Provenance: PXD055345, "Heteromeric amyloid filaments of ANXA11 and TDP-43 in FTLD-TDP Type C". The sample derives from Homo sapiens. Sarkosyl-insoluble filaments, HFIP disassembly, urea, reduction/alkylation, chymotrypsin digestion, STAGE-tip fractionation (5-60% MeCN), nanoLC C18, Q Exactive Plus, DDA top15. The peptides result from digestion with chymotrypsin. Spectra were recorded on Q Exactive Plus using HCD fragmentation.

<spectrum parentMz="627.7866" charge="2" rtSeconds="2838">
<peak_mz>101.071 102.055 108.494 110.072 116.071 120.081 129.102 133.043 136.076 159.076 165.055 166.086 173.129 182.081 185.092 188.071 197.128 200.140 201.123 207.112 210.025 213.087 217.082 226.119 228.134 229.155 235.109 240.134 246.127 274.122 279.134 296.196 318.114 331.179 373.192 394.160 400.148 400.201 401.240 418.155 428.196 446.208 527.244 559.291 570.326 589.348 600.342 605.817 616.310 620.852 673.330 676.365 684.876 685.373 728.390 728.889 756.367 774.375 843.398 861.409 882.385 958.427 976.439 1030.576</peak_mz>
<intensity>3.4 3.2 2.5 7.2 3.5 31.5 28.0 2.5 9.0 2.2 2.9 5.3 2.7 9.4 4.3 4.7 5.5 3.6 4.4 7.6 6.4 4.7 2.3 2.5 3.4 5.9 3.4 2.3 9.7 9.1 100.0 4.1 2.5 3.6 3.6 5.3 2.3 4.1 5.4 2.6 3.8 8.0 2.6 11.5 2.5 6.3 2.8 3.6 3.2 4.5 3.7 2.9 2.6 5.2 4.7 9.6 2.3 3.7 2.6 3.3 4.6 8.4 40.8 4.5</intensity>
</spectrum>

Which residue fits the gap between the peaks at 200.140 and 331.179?
That is a gap of 131.039, so it matches methionine (M) (residue mass 131.040).

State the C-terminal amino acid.
It is tyrosine (Y).

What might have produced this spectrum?
KAMDIGGTSDPY
Confidence: 0.99

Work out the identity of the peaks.
136.076 is Imm-Y, 159.076 is int GT, 182.081 is y1, 185.092 is int DP-CO, 200.140 is b2, 213.087 is int DP, 228.134 is int IGG, 279.134 is y2, 318.114 is int AMD, 331.179 is b3, 394.160 is y3, 428.196 is b4-H2O, 446.208 is b4, 559.291 is b5, 616.310 is b6, 673.330 is b7, 756.367 is b8-H2O, 774.375 is b8, 843.398 is b9-H2O, 861.409 is b9, 958.427 is b10-H2O, 976.439 is b10

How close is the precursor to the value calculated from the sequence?
Calculation gives m/z 627.7872, hence an error of -0.9 ppm.